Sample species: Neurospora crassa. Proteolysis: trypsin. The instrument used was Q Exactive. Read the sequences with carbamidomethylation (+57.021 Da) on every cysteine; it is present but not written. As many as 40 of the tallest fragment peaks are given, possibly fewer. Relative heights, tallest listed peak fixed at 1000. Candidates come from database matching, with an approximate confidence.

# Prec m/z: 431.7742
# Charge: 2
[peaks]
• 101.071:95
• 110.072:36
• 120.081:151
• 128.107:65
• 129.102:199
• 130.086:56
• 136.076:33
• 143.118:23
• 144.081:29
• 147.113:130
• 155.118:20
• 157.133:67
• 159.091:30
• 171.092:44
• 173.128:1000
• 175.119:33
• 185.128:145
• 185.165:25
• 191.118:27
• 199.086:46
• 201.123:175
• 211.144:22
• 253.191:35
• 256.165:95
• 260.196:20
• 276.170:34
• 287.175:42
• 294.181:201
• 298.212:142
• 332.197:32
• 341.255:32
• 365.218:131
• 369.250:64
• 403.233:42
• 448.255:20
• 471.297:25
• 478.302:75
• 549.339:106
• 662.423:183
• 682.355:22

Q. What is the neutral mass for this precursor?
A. Neutral mass: 861.534 Da; formula: (m/z − 1.00728) × 2.

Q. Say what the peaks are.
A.
mz,ion
147.113,y1 +K
294.181,y2 +F
365.218,y3 +A
478.302,y4 +L
549.339,y5 +A
662.423,y6 +L
201.123,b2 +TV
129.102,y1-H2O
130.086,y1-NH3
276.170,y2-H2O
173.128,a2
157.133,LA-CO internal
185.128,LA internal
256.165,ALA internal
298.212,LAL internal
332.197,LAF internal
369.250,LALA internal
403.233,ALAF internal
120.081,immonium F

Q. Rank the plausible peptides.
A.
* TVLALAFK (confident)

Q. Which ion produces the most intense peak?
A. m/z 173.128, ion a2, the first 2 residues (TV), charge 1+, minus CO.